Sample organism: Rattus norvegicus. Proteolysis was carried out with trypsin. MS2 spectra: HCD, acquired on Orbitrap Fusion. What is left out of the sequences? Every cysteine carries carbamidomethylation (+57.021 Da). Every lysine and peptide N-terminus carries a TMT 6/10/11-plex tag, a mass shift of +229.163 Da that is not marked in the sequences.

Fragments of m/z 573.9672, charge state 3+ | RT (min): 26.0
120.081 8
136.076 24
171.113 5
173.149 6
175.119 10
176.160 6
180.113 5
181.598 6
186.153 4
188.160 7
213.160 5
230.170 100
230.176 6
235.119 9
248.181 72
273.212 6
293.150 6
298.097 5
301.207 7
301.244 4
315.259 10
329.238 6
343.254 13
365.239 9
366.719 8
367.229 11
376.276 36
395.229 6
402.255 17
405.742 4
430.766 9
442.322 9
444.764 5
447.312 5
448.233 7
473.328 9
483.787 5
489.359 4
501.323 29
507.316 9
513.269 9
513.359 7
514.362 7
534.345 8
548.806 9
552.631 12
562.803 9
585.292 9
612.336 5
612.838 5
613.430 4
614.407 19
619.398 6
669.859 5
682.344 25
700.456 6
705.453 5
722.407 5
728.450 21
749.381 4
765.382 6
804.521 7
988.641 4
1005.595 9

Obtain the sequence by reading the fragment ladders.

Precursor (3+) at m/z 573.9672: neutral mass 1718.880 Da.

With water plus a proton (19.018) as the starting point, the y ladder from the C-terminus reads:
y1 175.119: +156.101 = R
y3 448.233: +273.114 = a gap that may be C(+57.02) + L/I, or S + W (this step gives no order)
y4 585.292: +137.059 = H
y5 682.344: +97.052 = P
Remainder from the last y ion to MH+: 1037.54 = a gap that this step does not resolve

We read the b series from the N-terminus, starting from a proton (1.007):
b1 301.207: +300.200 = A with the terminal +229.16
b2 402.255: +101.048 = T
b3 501.323: +99.068 = V
b4 614.407: +113.084 = L/I
b5 728.450: +114.043 = N

The complement of y 682.344 lies 310.10 from b 728.450: a gap that may be M(+15.99) + Y (this step gives no order)

Reading, N- to C-terminus: ATVLN<gap 310.10>PH<gap 273.114>R (unresolved stretches are given as masses). I and L are not distinguished.

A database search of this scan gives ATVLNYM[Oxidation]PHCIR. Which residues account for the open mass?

310.10: YM[Oxidation], 310.099 by calculation
273.114: C[Carbamidomethyl]I, 273.115 by calculation
Calculated mass 1718.880 Da; observed 1718.880 Da.

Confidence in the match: 99%
Fragment assignments: 175.12 y_1, 448.23 y_3, 585.29 y_4, 293.15 y_4++, 682.34 y_5, 301.21 b_1, 402.26 b_2, 501.32 b_3, 614.41 b_4, 728.45 b_5, 765.38 y_6-CH4SO, 273.21 a_1, 473.33 a_3, 700.46 a_5, 552.63 precursor-CH4SO+++, 136.08 Imm-Y, 230.17 whole tag